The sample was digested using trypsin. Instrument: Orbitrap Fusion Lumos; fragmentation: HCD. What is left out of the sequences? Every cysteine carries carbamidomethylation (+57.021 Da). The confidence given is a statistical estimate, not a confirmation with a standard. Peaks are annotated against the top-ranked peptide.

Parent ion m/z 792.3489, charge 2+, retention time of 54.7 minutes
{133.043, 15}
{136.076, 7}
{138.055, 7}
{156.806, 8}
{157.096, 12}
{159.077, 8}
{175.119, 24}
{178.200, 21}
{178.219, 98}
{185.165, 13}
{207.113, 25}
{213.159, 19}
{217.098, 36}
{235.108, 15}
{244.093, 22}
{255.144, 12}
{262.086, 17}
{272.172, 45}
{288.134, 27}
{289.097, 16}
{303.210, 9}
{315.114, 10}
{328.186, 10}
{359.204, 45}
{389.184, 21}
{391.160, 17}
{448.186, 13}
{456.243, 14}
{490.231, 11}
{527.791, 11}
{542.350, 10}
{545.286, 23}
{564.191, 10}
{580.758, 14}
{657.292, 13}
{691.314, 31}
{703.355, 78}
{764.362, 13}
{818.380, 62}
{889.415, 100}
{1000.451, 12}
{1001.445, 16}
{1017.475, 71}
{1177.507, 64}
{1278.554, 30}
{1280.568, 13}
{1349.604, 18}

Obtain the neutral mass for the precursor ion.
Computed: 1582.683 Da. Method: (m/z − 1.00728) × 2.

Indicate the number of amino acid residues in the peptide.
14 residues in total.

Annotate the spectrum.
175.119: y1 +R; 272.172: y2 +P; 359.204: y3 +S; 545.286: y4 +W; 703.355: y6 +GT; 818.380: y7 +D; 889.415: y8 +A; 1017.475: y9 +Q; 1177.507: y10 +C; 1278.554: y11 +T; 235.108: b2 +FS; 255.144: y2-NH3; 1000.451: y9-NH3; 217.098: b2-H2O; 288.134: b3-H2O; 389.184: b4-H2O; 207.113: a2; 159.077: int(SA); 244.093: int(ADG); 262.086: int(TC); 289.097: int(CQ); 133.043: imm. C(cam)

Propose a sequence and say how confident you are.
FSATCQADGTWSPR
Est. probability: 99%

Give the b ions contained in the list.
b2.

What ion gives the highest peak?
m/z 889.415 = y8; the last 8 residues (ADGTWSPR), charge 1+.

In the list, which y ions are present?
y1, y2, y3, y4, y6, y7, y8, y9, y10 and y11.